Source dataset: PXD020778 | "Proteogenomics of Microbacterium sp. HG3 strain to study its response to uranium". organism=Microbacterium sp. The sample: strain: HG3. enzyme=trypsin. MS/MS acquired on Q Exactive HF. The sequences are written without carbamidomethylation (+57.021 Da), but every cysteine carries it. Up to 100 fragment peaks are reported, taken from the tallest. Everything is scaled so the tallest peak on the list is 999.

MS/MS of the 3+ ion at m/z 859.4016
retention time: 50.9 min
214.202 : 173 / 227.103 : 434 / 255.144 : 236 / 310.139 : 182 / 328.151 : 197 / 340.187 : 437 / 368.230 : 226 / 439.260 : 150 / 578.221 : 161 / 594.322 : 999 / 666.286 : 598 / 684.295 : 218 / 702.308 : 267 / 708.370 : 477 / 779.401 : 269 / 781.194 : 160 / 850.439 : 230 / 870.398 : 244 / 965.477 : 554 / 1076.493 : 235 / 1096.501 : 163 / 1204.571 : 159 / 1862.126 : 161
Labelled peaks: 227.103 = internal PE; 255.144 = y2; 310.139 = internal PET-H2O; 328.151 = internal PET; 340.187 = internal PEL; 368.230 = y3; 439.260 = internal PELV; 594.322 = y5; 684.295 = b9-H2O; 702.308 = b9; 708.370 = y6; 779.401 = y7; 850.439 = y8; 870.398 = b11; 965.477 = y9; 1076.493 = y10-NH3; 1096.501 = b13; 1204.571 = y11-NH3
Peptide: GN[+0.9840]GGGTASVPAPETSAQQDAANPELVH [likely]